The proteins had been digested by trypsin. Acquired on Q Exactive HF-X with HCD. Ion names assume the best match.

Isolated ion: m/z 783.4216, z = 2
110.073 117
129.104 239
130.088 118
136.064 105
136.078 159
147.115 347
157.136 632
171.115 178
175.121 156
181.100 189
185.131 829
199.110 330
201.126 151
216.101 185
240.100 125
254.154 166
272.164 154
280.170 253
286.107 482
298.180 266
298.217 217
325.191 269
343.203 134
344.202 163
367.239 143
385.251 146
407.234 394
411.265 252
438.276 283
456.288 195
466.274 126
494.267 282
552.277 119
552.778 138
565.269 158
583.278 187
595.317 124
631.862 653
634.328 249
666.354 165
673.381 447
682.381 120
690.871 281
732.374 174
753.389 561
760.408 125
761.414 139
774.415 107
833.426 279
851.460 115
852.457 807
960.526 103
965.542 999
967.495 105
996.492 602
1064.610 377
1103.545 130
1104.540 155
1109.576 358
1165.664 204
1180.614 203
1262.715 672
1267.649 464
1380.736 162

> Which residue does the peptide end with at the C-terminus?
Lysine [K].

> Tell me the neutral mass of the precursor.
Using (m/z − 1.00728) × 2, the mass is 1564.829 Da.

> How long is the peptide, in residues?
The peptide has 15 residues.

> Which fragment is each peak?
y1 147.115, y3 407.234, y4 494.267, y6 666.354, y7 753.389, y8 852.457, y9 965.542, y10 1064.610, y11 1165.664, y12 1262.715, y12++ 631.862, y13++ 682.381, y1-H2O 129.104, y1-NH3 130.088, y13-H2O++ 673.381, b3-H2O 286.107, b6-H2O 583.278, prec-H2O++ 774.415, internal TP-CO 171.115, internal TP-H2O 181.100, internal TP 199.110, internal TV 201.126, internal PTV-H2O 280.170, internal PTV 298.180, internal PTVI 411.265, imm Y 136.078

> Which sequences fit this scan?
DSTPTVIVSTASPYK (very likely)
Probably mixed in: AIISAIYTHEGYVK [z=2] - b2 185.131, b3 298.217, b4 385.251, b5 456.288, y4 466.274, y5 595.317, y6 732.374, y7 833.426, y8 996.492, y9 1109.576, y10 1180.614, y11 1267.649, y12 1380.736